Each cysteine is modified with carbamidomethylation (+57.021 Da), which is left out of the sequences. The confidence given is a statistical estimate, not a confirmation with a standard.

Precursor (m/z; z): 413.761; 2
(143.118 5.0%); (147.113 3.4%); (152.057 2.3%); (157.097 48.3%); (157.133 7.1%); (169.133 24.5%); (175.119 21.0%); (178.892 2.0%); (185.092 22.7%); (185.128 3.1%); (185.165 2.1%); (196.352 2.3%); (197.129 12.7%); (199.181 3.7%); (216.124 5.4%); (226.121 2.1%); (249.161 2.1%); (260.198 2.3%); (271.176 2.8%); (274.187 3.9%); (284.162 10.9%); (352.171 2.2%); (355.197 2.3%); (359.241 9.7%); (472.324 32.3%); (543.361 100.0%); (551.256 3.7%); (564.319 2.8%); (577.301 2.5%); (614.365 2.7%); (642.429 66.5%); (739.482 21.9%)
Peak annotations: 175.119 y1 +R | 359.241 y3 +AL | 472.324 y4 +I | 543.361 y5 +A | 642.429 y6 +V | 739.482 y7 +P | 185.092 b2 +SP | 284.162 b3 +V | 355.197 b4 +A | 271.176 y2-NH3 | 157.097 a2 | 157.133 int AI-CO | 169.133 int PV-CO | 185.128 int AI | 197.129 int PV
Putative peptide: SPVAIALR, likely; alternatively SPVALAIR, long shot
I/L variants: identical fragment masses.
Precursor neutral mass: 825.507 Da

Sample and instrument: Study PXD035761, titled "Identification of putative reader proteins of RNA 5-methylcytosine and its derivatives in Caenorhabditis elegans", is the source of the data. Sample: Caenorhabditis elegans. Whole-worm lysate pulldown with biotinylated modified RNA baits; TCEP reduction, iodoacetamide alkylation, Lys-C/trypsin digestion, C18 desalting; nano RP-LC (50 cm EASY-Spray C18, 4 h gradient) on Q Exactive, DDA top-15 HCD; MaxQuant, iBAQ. Recorded for this sample: material: whole worm lysate, RNA bait pulldown; time: gravid adult; medium: NGM plates with E. coli HB101. Cleavage enzyme: trypsin. Source instrument: Q Exactive. Charge deconvolution was applied to those fragments whose charge was readable.